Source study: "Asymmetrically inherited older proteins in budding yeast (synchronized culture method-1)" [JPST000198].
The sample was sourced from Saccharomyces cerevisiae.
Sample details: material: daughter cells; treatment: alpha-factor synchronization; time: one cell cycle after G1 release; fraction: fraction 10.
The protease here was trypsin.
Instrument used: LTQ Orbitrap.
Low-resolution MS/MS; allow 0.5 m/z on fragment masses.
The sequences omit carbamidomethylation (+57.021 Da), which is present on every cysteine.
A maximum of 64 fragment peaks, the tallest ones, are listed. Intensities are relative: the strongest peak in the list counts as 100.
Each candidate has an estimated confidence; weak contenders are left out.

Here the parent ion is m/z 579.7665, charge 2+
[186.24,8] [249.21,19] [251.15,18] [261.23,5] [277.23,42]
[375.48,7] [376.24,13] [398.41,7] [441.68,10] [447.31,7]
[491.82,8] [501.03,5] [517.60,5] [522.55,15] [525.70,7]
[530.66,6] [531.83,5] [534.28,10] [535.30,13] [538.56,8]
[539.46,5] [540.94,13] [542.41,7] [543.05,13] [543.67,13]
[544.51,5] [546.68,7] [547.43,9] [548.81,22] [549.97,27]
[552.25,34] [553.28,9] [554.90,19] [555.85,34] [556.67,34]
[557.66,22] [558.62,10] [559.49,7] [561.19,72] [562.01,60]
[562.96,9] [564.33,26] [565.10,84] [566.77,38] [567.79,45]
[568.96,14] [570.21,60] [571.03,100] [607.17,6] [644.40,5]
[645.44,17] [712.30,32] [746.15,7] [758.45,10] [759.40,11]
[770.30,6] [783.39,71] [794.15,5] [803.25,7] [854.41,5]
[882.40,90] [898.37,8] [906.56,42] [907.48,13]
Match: FEVACYQNK (99%)
Modified residues: only the fixed ones; Chemical formula: C51H75N13O16S; Calculated mass: 1157.5175 Da; Explained intensity: 32%; Bond coverage: 6 of 8; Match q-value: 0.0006; Protein match: Ribosome maturation protein SDO1 (SDO1, Q07953); Measured neutral mass: 1157.518 Da; Residues whose order the peaks leave open: F1-E2, N8-K9
Interpreted peaks: a2 = 249.21; y2 = 261.23; b3 = 376.24; y7^2+ = 441.68; b4 = 447.31; y4-H2O = 534.28; y4-NH3 = 535.30; y4 = 552.25; y4 isotope = 553.28; prec-H2O^2+ = 571.03; b5 = 607.17; y5 = 712.30; b6 = 770.30; y6 = 783.39; y7 = 882.40; b7 = 898.37